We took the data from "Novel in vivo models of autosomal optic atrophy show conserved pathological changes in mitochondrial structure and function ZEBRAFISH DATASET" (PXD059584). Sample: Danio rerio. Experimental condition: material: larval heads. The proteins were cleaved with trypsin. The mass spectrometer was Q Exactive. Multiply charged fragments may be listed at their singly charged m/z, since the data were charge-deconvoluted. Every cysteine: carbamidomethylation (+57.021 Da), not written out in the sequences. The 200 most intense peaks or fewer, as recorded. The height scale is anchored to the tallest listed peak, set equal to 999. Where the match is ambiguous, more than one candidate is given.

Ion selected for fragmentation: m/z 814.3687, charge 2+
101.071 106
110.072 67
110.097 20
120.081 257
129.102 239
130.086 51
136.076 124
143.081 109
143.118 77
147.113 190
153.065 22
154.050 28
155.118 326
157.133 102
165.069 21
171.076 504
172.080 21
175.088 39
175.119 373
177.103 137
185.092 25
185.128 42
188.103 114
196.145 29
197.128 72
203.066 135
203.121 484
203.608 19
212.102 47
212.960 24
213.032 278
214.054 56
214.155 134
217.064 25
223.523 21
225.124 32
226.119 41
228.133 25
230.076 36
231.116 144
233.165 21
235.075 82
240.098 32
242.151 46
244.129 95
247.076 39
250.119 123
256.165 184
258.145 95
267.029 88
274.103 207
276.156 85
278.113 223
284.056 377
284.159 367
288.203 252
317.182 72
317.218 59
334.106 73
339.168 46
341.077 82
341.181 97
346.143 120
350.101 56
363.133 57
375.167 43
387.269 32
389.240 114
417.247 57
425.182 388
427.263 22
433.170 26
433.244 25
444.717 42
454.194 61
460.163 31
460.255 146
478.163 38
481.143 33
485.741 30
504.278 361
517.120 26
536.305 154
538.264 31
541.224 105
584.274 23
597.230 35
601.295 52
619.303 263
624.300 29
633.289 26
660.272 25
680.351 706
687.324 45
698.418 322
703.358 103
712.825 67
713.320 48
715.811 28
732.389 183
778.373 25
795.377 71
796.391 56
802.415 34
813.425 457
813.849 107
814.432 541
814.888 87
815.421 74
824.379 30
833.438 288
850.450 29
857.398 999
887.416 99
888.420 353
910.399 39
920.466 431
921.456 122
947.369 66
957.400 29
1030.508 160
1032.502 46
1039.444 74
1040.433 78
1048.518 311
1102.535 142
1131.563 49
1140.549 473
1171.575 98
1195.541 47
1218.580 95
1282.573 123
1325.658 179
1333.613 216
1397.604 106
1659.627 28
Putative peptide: VMDSM(+15.99)QSTLDSEIR
Estimated probability: 99%
Other candidates: none in contention
PTMs: oxidation on M5
Molecular formula: C64H110N18O27S2
Mass error: -0.0 ppm
Intensity explained: 23%
Backbone bonds with an ion: 12 of 13
Ion assignments:
ion	m/z
imm Q	101.071
y1	175.119
a2	203.121
b2	231.116
y2	288.203
int MDS	334.106
b3	346.143
int DSM(+15.99)	350.101
int SM(+15.99)Q	363.133
y3	417.247
b4	433.170
int DSM(+15.99)Q	478.163
int MDSM(+15.99)	481.143
y4	504.278
y5-H2O	601.295
y5	619.303
y11-NH3²⁺	633.289
y6	732.389
y7	833.438
y8	920.466
y9-H2O	1030.508
y9	1048.518
y10-CH4SO	1131.563